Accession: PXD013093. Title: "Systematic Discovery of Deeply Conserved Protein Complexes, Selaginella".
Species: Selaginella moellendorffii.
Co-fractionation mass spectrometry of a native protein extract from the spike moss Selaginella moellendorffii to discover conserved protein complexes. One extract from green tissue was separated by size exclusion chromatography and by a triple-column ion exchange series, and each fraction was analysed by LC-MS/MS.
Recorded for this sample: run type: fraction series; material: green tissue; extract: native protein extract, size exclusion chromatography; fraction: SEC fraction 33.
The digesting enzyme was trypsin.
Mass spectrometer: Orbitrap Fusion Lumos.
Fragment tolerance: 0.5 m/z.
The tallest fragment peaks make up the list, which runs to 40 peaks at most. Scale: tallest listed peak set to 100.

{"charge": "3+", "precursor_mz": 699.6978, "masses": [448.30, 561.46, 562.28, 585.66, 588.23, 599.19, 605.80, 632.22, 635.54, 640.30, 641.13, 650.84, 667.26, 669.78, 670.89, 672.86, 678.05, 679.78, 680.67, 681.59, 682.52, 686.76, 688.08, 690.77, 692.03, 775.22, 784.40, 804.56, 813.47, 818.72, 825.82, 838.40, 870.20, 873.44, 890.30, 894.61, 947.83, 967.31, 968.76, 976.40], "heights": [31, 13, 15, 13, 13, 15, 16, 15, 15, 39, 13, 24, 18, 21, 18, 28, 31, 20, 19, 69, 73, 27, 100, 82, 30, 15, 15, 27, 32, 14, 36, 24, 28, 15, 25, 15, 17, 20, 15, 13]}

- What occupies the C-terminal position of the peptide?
  Lysine, i.e. K.

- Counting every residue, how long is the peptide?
  Peptide length = 18 residues.

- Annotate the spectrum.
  [(448.30, "y4"), (561.46, "y5"), (686.76, "b6-H2O"), (690.77, "y6"), (818.72, "y7"), (825.82, "b14^2"), (890.30, "b15^2"), (947.83, "y8")]

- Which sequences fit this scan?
  EKLAYVALDFEQELETAK 0.99

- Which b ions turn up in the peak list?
  b14 and b15.

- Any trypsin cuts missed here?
  Count: 1. Location: after K2.

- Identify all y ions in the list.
  y4, y5, y6, y7 and y8.